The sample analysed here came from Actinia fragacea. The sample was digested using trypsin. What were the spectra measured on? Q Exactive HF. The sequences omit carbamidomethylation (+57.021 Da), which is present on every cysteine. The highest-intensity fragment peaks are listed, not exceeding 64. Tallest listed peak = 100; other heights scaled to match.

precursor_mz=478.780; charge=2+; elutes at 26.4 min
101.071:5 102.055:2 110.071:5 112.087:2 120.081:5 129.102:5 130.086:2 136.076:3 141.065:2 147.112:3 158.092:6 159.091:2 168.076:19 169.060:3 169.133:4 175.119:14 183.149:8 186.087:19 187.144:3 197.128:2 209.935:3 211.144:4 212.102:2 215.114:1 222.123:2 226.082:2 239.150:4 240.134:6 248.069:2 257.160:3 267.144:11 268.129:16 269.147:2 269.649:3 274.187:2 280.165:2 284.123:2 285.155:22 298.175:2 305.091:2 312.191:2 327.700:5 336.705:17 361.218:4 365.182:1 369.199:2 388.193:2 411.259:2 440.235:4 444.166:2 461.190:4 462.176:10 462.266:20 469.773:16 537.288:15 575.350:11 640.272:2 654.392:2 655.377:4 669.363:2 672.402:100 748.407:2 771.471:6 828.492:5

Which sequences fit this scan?
#1 QGVPLTSVR, very high, 99%

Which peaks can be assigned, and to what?
- 101.07: a1
- 112.09: imm(R-NH3)
- 158.09: a2
- 168.08: b2-H2O
- 169.06: b2-NH3
- 169.13: internal VP-CO
- 175.12: y1
- 183.15: internal PL-CO
- 186.09: b2
- 197.13: internal VP
- 211.14: internal PL
- 257.16: a3
- 267.14: b3-H2O
- 268.13: b3-NH3
- 274.19: y2
- 285.16: b3
- 312.19: internal PLT
- 327.70: y6-H2O^2
- 336.71: y6^2
- 361.22: y3
- 365.18: b4-NH3
- 411.26: internal VPLT
- 462.27: y4
- 469.77: p-H2O^2
- 575.35: y5
- 654.39: y6-H2O
- 655.38: y6-NH3
- 672.40: y6
- 771.47: y7
- 828.49: y8

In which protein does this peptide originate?
Small ubiquitin-related modifier (LOC116302933, A0A6P8IMG7, Actinia tenebrosa), residues 48 to 56.

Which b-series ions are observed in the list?
b2 and b3.

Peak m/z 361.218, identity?
Assignment for m/z 361.218: y3, i.e. the last 3 residues (SVR), charge 1+.

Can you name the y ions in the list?
y1, y2, y3, y4, y5, y6, y7 and y8.